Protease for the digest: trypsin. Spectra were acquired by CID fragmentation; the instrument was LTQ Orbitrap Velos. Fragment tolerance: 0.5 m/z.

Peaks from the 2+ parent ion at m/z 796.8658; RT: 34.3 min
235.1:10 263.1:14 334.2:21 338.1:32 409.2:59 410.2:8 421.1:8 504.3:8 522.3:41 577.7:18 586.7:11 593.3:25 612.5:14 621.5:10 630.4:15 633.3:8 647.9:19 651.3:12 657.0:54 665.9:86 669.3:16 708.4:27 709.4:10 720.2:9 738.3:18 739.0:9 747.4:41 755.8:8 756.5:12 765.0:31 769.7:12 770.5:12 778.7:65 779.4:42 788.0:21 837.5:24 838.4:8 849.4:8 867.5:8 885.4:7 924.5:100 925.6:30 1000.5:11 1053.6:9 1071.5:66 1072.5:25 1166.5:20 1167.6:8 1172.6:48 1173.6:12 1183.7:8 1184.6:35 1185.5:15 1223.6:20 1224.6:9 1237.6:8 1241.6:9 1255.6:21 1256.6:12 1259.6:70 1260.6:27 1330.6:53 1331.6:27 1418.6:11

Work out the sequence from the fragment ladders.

The precursor at m/z 796.8658 with charge 2+ has a neutral mass of 1591.717 Da.

Beginning at water plus a proton (19.018), read the y ions from the C-terminus:
y2 338.1: +319.1 = a gap consistent with R + Y
y3 409.2: +71.1 = A
y5 593.3: +184.1 = a gap consistent with A + L/I, or P + S
y6 708.4: +115.1 = D
y7 837.5: +129.1 = E
y8 924.5: +87.0 = S
y9 1071.5: +147.0 = a gap consistent with F, or M(+15.99)
y10 1172.6: +101.1 = T
y11 1259.6: +87.0 = S
y12 1330.6: +71.0 = A
Remainder from the last y ion to MH+: 262.1 = a gap consistent with D + F, or D + M(+15.99), or M + M, or V + Y

b ions, from the N-terminus, starting at a proton (1.007):
b2 263.1: +262.1 = a gap consistent with D + F, or D + M(+15.99), or M + M, or V + Y
b3 334.2: +71.1 = A
b4 421.1: +86.9 = S
b6 669.3: +248.2 = a gap consistent with F + T, or M(+15.99) + T
b8 885.4: +216.1 = a gap consistent with C + L/I, or D + T, or E + S
b9 1000.5: +115.1 = D
b11 1184.6: +184.1 = a gap consistent with A + L/I, or P + S
b12 1255.6: +71.0 = A
b13 1418.6: +163.0 = Y
Remaining mass between the last b ion and MH+ - H2O: 156.1 = R

Sequence with mass gaps: <gap 262.1>AST<gap 147.0>SED<gap 184.1>AYR.

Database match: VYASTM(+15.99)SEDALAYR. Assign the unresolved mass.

VY weighs 262.132, for the gap of 262.1.
M(+15.99) weighs 147.035, for the gap of 147.0.
AL weighs 184.121, for the gap of 184.1.
Its calculated mass is 1591.719 Da, and the precursor gives 1591.717.

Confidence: 99%
Annotation:
m/z 338.1: y2 +YR
m/z 409.2: y3 +A
m/z 593.3: y5 +AL
m/z 708.4: y6 +D
m/z 837.5: y7 +E
m/z 924.5: y8 +S
m/z 1071.5: y9 +M(+15.99)
m/z 1172.6: y10 +T
m/z 586.7: y10^2
m/z 1259.6: y11 +S
m/z 630.4: y11^2
m/z 1330.6: y12 +A
m/z 665.9: y12^2
m/z 747.4: y13^2 +Y
m/z 263.1: b2 +VY
m/z 334.2: b3 +A
m/z 421.1: b4 +S
m/z 669.3: b6 +TM(+15.99)
m/z 885.4: b8 +SE
m/z 1000.5: b9 +D
m/z 1184.6: b11 +AL
m/z 1255.6: b12 +A
m/z 1418.6: b13 +Y
m/z 1241.6: y11-18
m/z 657.0: y12-18^2
m/z 651.3: b6-18
m/z 1166.5: b11-18
m/z 1237.6: b12-18
m/z 235.1: a2
m/z 522.3: y4 or b5
m/z 738.3: b7-18 or y13-18^2
m/z 788.0: p-18^2
m/z 410.2: y3 13C
m/z 709.4: y6 13C
m/z 838.4: y7 13C
m/z 925.6: y8 13C
m/z 1072.5: y9 13C
m/z 1167.6: b11-18 13C
m/z 1173.6: y10 13C
m/z 1185.5: b11 13C
m/z 1256.6: b12 13C
m/z 1260.6: y11 13C
m/z 1331.6: y12 13C